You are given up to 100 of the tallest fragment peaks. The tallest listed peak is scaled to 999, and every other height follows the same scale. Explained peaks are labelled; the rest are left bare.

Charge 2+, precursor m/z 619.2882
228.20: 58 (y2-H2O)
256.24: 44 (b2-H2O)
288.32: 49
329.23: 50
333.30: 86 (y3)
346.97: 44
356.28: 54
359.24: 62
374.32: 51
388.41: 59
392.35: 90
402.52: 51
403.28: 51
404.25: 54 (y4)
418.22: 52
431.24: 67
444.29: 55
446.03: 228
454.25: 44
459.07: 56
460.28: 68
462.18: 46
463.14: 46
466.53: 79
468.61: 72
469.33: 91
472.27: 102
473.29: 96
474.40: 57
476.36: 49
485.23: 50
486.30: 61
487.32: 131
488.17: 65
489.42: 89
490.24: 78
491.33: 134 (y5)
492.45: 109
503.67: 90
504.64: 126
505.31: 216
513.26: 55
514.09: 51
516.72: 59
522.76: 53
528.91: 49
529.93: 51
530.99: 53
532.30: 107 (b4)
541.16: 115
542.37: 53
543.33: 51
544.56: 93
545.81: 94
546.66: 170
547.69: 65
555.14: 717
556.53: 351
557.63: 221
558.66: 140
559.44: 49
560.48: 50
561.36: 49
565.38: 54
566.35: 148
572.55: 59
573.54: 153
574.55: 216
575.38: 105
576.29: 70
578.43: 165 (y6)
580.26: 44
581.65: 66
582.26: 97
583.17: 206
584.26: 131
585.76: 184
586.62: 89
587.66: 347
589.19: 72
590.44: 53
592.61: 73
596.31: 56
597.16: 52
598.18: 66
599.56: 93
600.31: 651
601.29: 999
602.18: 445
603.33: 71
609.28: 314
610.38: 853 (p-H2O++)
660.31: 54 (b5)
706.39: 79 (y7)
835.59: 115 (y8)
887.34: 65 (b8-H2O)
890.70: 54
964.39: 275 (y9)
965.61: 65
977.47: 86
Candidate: [Carbamidomethyl]-SEEEQSSASVK (0.30) or SE[Carbamidomethyl]EEQSSASVK (0.05)
Observed mass: 1236.562 Da

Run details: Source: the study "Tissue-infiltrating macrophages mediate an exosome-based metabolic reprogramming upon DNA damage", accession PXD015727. Source organism: Mus musculus. Experimental condition: run type: fraction series; material: bone marrow-derived macrophage conditioned medium; medium: serum-free medium; time: 24 hours culture; extract: SDS-PAGE gel slices, in-gel trypsin digest. Digestion protease: trypsin. MS used: LTQ Orbitrap. Low-resolution MS/MS; allow 0.5 m/z on fragment masses.